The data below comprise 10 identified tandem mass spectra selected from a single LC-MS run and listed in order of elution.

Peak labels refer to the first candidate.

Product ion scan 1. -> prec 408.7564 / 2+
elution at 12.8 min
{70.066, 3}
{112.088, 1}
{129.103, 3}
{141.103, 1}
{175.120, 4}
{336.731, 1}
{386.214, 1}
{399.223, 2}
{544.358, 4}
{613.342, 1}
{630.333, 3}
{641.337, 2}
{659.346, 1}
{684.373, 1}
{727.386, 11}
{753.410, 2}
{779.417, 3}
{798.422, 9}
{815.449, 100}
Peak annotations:
175.120	y1 +R
544.358	y5
336.731	y6 2+ +K
112.088	immonium R-NH3
Shortlist:
1) SGKGLAKR, probability 0.90
Explained intensity: 6%
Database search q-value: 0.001
From protein: Tapasin (TAPBP, O15533)
Position in protein: 34-41

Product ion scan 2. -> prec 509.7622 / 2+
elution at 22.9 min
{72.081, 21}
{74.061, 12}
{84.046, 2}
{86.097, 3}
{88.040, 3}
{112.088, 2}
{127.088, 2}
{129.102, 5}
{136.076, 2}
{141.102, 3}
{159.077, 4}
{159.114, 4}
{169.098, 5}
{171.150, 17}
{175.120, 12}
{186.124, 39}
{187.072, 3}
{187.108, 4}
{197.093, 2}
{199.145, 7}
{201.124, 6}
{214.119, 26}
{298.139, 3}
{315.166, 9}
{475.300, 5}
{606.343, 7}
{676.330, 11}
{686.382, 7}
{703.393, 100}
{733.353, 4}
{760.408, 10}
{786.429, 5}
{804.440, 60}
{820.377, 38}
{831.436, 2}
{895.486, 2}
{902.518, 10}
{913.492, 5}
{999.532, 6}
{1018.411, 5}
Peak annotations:
175.120	y1 +R
676.330	y6
733.353	y7 +G
820.377	y8 +S
199.145	b2 +VV
171.150	a2
72.081	immonium V
74.061	immonium T
84.046	immonium E-H2O
112.088	immonium R-NH3
Shortlist:
1) VVSGPSTSER, probability 0.90
Explained intensity: 27%
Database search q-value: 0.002
From protein: Nucleus accumbens-associated protein 1 (NACC1, Q96RE7)
Position in protein: 252-261

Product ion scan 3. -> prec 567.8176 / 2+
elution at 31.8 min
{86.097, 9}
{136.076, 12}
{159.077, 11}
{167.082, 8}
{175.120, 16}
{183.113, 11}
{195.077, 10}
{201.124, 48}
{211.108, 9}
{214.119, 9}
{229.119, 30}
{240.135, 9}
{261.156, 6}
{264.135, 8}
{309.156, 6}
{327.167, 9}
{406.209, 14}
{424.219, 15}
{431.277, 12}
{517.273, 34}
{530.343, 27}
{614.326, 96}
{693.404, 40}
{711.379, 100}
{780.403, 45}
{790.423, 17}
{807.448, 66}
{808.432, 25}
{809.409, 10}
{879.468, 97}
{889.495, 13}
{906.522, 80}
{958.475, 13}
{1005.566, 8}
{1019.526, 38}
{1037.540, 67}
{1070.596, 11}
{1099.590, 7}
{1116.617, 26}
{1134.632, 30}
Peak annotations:
175.120	y1 +R
431.277	y3 +QK
530.343	y4 +V
693.404	y5 +Y
807.448	y6 +N
906.522	y7 +V
229.119	b2 +EV
790.423	y6-NH3
889.495	y7-NH3
211.108	b2-H2O
424.219	b4-H2O
201.124	a2
1134.632	prec
136.076	immonium Y
Shortlist:
1) EVVNYVQKR, probability 0.99
Explained intensity: 38%
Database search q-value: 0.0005
From protein: RecQ-mediated genome instability protein 1 (RMI1, Q9H9A7)
Position in protein: 446-454

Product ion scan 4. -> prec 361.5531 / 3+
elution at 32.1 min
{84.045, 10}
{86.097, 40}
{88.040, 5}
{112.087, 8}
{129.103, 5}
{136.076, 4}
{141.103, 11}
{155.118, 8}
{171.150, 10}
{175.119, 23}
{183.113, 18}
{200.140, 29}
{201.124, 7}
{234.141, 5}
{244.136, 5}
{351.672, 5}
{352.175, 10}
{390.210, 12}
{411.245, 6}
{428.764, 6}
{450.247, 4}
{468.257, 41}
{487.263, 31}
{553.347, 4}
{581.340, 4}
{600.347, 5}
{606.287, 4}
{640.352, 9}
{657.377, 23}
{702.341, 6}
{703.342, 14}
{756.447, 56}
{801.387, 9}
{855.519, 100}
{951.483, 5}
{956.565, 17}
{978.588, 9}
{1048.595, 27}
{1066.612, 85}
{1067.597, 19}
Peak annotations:
175.119	y1 +R
657.377	y5
756.447	y6 +V
855.519	y7 +V
411.245	y3-NH3
640.352	y5-NH3
200.140	a2
183.113	internal-VT-H2O
201.124	internal-VT
84.045	immonium Q-NH3
86.097	immonium L/I
112.087	immonium R-NH3
Shortlist:
1) NIVVTQPRR, probability 0.98
Explained intensity: 47%
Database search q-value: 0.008
From protein: ATP-dependent RNA helicase A (DHX9, Q08211)
Position in protein: 439-447

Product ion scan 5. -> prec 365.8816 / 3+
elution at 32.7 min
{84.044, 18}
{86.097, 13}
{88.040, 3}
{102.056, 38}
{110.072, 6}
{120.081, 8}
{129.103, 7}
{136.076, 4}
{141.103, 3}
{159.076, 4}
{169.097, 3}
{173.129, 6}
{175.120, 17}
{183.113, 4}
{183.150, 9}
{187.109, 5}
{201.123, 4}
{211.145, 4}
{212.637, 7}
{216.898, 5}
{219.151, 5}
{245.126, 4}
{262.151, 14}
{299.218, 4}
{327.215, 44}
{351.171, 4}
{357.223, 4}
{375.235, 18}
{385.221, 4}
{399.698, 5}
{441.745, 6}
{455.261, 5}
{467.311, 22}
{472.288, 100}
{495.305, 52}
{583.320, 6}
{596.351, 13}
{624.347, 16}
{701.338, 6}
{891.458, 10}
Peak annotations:
175.120	y1 +R
262.151	y2 +S
375.235	y3 +L
472.288	y4 +P
327.215	b3 +RVA
212.637	b4 2+ +P
495.305	b5 +A
624.347	b6 +E
245.126	y2-NH3
357.223	y3-H2O
455.261	y4-NH3
583.320	y5-H2O
120.081	b2-NH3 2+
299.218	a3
467.311	a5
596.351	a6
141.103	internal-AP-CO
169.097	internal-AP
173.129	internal-LS-CO
183.113	internal-LS-H2O
183.150	internal-PL-CO
201.123	internal-LS
211.145	internal-PL
84.044	immonium E-H2O
86.097	immonium L/I
102.056	immonium E
Shortlist:
1) RVAPAEPLSR, probability 0.99
Explained intensity: 86%
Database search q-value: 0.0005
From protein: Microtubule cross-linking factor 1 (MTCL1, Q9Y4B5)
Position in protein: 134-143

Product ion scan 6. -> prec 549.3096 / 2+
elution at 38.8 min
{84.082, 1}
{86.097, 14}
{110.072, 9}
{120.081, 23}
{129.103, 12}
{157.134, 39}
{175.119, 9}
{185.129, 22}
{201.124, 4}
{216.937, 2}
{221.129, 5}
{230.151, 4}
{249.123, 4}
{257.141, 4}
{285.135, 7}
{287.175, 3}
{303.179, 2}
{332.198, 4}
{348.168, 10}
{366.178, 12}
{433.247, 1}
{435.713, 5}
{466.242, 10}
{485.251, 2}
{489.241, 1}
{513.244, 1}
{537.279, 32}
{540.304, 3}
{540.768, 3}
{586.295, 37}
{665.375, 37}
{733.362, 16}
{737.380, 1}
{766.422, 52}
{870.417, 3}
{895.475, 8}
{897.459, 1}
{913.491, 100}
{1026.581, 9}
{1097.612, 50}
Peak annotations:
175.119	y1 +R
303.179	y2 +Q
466.242	y3 +Y
537.279	y4 +A
665.375	y5 +K
766.422	y6 +T
913.491	y7 +F
1026.581	y8 +I
185.129	b2 +AI
332.198	b3 +F
433.247	b4 +T
895.475	y7-H2O
157.134	a2
540.304	prec-H2O 2+
1097.612	prec
221.129	internal-FT-CO
230.151	internal-TK
249.123	internal-FT
84.082	immonium K-NH3
86.097	immonium L/I
120.081	immonium F
Shortlist:
1) AIFTKAYQR, probability 0.99
Explained intensity: 76%
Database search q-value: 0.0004
From protein: DNA mismatch repair protein Msh6 (MSH6, P52701)
Position in protein: 724-732
Likely co-fragmented peptide: EVHFPGGAER [z=2] - b3 366.178, y5 489.241, b4 513.244, y6 586.295, y7 733.362

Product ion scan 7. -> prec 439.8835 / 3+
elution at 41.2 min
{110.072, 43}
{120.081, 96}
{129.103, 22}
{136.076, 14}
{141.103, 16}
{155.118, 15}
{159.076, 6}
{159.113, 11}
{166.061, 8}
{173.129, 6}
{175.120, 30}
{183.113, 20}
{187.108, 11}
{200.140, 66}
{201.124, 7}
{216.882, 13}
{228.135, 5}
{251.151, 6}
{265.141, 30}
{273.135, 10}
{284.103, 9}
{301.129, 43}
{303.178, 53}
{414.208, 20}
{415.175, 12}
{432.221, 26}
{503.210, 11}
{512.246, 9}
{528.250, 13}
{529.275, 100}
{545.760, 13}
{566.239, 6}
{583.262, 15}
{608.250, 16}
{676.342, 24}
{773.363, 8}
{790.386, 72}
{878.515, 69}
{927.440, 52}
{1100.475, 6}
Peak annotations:
175.120	y1 +R
303.178	y2 +Q
432.221	y3 +E
529.275	y4 +P
265.141	y4 2+
676.342	y5 +F
790.386	y6 +N
927.440	y7 +H
545.760	y8 2+ +Y
228.135	b2 +NI
414.208	y3-H2O
512.246	y4-NH3
773.363	y6-NH3
200.140	a2
273.135	internal-YH-CO
301.129	internal-YH
415.175	internal-YHN
110.072	immonium H
120.081	immonium F
136.076	immonium Y
Shortlist:
1) NIYHNFPEQR, probability 0.99
Explained intensity: 72%
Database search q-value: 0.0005
From protein: RNA helicase aquarius (AQR, O60306)
Position in protein: 839-848

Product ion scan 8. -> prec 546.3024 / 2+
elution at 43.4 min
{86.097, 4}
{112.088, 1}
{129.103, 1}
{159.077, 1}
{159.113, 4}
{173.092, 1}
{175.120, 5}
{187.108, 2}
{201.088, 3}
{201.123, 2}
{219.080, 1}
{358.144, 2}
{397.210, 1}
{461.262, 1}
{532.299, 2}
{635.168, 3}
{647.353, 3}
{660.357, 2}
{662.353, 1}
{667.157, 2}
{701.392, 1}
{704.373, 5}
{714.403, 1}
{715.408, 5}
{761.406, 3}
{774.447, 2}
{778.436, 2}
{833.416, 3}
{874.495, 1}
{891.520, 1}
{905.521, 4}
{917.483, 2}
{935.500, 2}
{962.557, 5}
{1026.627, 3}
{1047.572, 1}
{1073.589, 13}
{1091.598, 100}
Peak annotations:
175.120	y1 +R
778.436	y6
891.520	y7 +L
962.557	y8 +A
201.088	b2 +EA
917.483	b8
461.262	y3-NH3
532.299	y4-NH3
660.357	y5-NH3
761.406	y6-NH3
874.495	y7-NH3
397.210	b4-H2O
173.092	a2
1091.598	prec
86.097	immonium L/I
112.088	immonium R-NH3
Shortlist:
1) EALTQAFRR, probability 0.99
Explained intensity: 68%
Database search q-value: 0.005
From protein: RuvB-like 2 (RUVBL2, Q9Y230)
Position in protein: 117-125

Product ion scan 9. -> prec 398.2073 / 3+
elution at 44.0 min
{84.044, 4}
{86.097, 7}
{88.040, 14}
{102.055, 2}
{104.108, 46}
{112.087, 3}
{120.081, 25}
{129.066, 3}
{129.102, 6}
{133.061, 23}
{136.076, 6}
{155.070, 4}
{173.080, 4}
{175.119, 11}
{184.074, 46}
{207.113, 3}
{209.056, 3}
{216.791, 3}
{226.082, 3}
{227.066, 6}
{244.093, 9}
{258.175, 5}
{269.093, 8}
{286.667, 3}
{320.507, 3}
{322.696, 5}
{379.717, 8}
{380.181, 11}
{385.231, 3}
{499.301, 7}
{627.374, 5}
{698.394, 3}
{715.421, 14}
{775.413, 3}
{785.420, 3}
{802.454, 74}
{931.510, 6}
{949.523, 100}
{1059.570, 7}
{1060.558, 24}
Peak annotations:
175.119	y1 +R
258.175	y4 2+ +IAR
322.696	y5 2+ +E
715.421	y6 +A
802.454	y7 +S
949.523	y8 +F
244.093	b2 +DQ
385.231	y3-NH3
698.394	y6-NH3
931.510	y8-H2O
1059.570	y9-H2O
1060.558	y9-NH3
226.082	b2-H2O
227.066	b2-NH3
88.040	a1
84.044	immonium E-H2O
86.097	immonium L/I
102.055	immonium E
112.087	immonium R-NH3
120.081	immonium F
Shortlist:
1) DQFSAEIARR, probability 0.99
Explained intensity: 62%
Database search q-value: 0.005
From protein: Guanine nucleotide exchange factor DBS (MCF2L, O15068)
Position in protein: 441-450

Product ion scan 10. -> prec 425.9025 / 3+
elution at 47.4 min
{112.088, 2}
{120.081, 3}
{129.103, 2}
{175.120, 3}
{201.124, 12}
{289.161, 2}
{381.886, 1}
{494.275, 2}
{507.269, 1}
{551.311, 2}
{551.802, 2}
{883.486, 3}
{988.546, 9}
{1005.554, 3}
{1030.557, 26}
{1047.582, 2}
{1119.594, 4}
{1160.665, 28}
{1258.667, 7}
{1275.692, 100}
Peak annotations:
175.120	y1 +R
289.161	y2 +N
1047.582	y8
1160.665	y9 +I
494.275	b8 2+
883.486	y7-NH3
1030.557	y8-NH3
201.124	a2
1275.692	prec
112.088	immonium R-NH3
120.081	immonium F
Shortlist:
1) DIFRGLRENR, probability 0.90
Explained intensity: 86%
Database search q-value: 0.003
From protein: Histone lysine demethylase PHF8 (PHF8, Q9UPP1)
Position in protein: 413-422

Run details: In terms of species, the sample is from Homo sapiens. The sample: extract: MHC class I immunoprecipitated peptides. Note that the peptides were measured with no protease digestion. For these measurements the instrument was orbitrap.